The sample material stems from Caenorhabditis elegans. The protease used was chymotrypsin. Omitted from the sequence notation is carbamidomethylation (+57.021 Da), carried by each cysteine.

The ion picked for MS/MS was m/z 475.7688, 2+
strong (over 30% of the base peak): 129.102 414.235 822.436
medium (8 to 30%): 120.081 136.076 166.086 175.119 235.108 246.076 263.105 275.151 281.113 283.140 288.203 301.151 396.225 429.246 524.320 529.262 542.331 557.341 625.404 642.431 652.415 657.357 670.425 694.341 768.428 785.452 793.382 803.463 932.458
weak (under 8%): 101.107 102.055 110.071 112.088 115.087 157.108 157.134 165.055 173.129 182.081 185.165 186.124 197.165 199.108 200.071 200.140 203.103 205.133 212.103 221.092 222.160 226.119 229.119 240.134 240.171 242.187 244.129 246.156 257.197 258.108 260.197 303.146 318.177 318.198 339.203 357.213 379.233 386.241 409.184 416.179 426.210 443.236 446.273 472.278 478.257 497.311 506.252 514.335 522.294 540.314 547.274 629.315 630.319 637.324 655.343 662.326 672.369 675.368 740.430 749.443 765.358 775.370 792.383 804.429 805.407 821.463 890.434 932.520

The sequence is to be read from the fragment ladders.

The precursor's neutral mass is 949.523 Da, given m/z 475.7688 and charge 2+.

Beginning at water plus a proton (19.018), read the y ions from the C-terminus:
y1 166.086: +147.068 = F
y2 281.113: +115.027 = D
y4 522.294: +241.181 = perhaps K + L/I (order unknown)
y5 637.324: +115.030 = D
y6 694.341: +57.017 = G
y7 822.436: +128.095 = K
Subtracting the last y ion from MH+: 128.09 = K

b series, N-terminal residue first, counted from a proton (1.007):
b2 257.197: +256.190 = tentatively K + K
b4 429.246: +172.049 = perhaps D + G (order unknown)
b5 557.341: +128.095 = K
b6 670.425: +113.084 = L/I
b7 785.452: +115.027 = D
What is left from the last b ion to MH+ less water: 147.07 = F

Peptide matched to the spectrum: KKGDKIDF, computed mass 949.523 Da. Telling L from I takes more than these masses.

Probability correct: 0.99
Interpreted peaks:
mz,ion
101.107,a1
120.081,Imm-F
166.086,y1
240.171,b2-17
257.197,b2
263.105,y2-18
281.113,y2
301.151,internal KGD
357.213,internal DKI
414.235,internal GDKI
429.246,b4
522.294,y4
540.314,b5-17
557.341,b5
637.324,y5
642.431,a6
652.415,b6-18
670.425,b6
694.341,y6
768.428,b7-17
785.452,b7
804.429,y7-18
805.407,y7-17
822.436,y7